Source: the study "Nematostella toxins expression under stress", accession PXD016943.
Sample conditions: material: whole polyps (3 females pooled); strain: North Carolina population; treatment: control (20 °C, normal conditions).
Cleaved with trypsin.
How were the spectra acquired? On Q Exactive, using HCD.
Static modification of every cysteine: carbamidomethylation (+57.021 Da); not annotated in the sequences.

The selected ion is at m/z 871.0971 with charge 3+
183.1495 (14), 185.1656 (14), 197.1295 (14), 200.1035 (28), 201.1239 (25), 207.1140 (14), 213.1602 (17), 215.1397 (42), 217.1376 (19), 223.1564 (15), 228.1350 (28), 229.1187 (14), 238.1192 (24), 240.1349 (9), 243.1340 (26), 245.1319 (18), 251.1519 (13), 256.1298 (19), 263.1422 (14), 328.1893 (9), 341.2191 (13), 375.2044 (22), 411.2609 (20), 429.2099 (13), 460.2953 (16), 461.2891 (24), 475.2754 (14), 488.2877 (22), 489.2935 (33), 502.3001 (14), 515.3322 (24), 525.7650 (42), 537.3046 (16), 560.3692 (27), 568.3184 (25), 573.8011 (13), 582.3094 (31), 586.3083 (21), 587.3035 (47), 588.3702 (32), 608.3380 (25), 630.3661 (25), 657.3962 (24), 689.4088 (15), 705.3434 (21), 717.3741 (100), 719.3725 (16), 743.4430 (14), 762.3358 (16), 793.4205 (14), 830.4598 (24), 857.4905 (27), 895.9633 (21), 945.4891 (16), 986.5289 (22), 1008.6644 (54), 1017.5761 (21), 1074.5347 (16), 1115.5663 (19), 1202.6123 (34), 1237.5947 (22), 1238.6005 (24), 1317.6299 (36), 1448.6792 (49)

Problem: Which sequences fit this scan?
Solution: HLDKGELQEIMDSEENLDNILR
Conf.: very strong
Other candidates: none found

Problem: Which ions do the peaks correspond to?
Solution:
y4: 515.33
y5: 630.37
y6: 743.44
y7: 857.49
y8: 986.53
y9: 1115.57
y10: 1202.61
y11: 1317.63
y12: 1448.68
y21²⁺: 1237.59
b2: 251.15
b7: 793.42
b9²⁺: 525.77
b10²⁺: 582.31
b12²⁺: 705.34
b10-NH3²⁺: 573.80
a2: 223.16
internal NIL: 341.22

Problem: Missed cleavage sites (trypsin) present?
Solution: The missed-cleavage count is 1, with no cut after K4.

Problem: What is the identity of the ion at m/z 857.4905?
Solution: The ion y7 gives the peak at m/z 857.4905; it corresponds to the last 7 residues (NLDNILR), charge 1+.